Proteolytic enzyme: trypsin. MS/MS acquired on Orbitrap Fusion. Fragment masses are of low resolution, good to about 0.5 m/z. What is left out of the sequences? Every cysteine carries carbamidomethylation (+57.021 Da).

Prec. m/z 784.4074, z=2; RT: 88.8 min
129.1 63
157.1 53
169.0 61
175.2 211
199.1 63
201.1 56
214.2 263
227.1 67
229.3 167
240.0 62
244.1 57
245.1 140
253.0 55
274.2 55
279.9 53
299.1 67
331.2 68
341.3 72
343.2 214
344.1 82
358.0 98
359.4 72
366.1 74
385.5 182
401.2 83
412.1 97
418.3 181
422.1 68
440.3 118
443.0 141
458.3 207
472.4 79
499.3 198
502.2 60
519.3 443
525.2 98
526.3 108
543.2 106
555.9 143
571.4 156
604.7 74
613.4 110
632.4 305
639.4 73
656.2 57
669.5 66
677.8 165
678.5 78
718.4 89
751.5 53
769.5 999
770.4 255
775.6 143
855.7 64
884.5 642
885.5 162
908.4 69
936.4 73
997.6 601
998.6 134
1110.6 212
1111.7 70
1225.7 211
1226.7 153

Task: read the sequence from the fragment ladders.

Charge 2+ and m/z 784.4074 put the neutral mass of the precursor at 1566.800 Da.

Take water plus a proton (19.018) as the start and read the y series from the C-terminus:
y1 175.2: +156.2 = R
y2 274.2: +99.0 = V
y3 331.2: +57.0 = G
y4 418.3: +87.1 = S
y5 519.3: +101.0 = T
y6 632.4: +113.1 = L/I
y7 769.5: +137.1 = H
y8 884.5: +115.0 = D
y9 997.6: +113.1 = L/I
y10 1110.6: +113.0 = L/I
y11 1225.7: +115.1 = D
Whole peptide (MH+) minus the last y ion: 342.1 = a gap, perhaps R + W

For the b series, read from the N-terminus and start from a proton (1.007):
b ion 214.2: +213.2 = a gap, perhaps G + R, or N + V
b ion 343.2: +129.0 = E
b ion 458.3: +115.1 = D
b ion 571.4: +113.1 = L/I
b ion 936.4: +365.0 = a gap of unknown composition

Combined: [gap 213.2]EDLLDHLTSGVR. These steps give only the mass of each gap. Mass does not tell L from I, so L stands for either.

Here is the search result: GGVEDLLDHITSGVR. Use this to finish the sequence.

The gap of 213.2 is GGV, calculated 213.111.
Calculated mass 1566.800 Da; observed 1566.800 Da.

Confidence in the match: 0.99
Peaks accounted for: 157.1 y_1-H2O, 175.2 y_1, 214.2 b_3, 274.2 y_2, 331.2 y_3, 343.2 b_4, 385.5 y_7²⁺, 401.2 y_4-NH3, 418.3 y_4, 440.3 b_5-H2O, 443.0 y_8²⁺, 458.3 b_5, 499.3 y_9²⁺, 502.2 y_5-NH3, 519.3 y_5, 543.2 a_6, 555.9 y_10²⁺, 571.4 b_6, 613.4 y_11²⁺, 632.4 y_6, 677.8 y_12²⁺, 718.4 y_13-H2O²⁺, 751.5 y_7-H2O, 769.5 y_7, 770.4 y_7+i, 775.6 precursor-H2O²⁺, 884.5 y_8, 885.5 y_8+i, 908.4 a_9, 936.4 b_9, 997.6 y_9, 998.6 y_9+i, 1110.6 y_10, 1111.7 y_10+i, 1225.7 y_11, 1226.7 y_11+i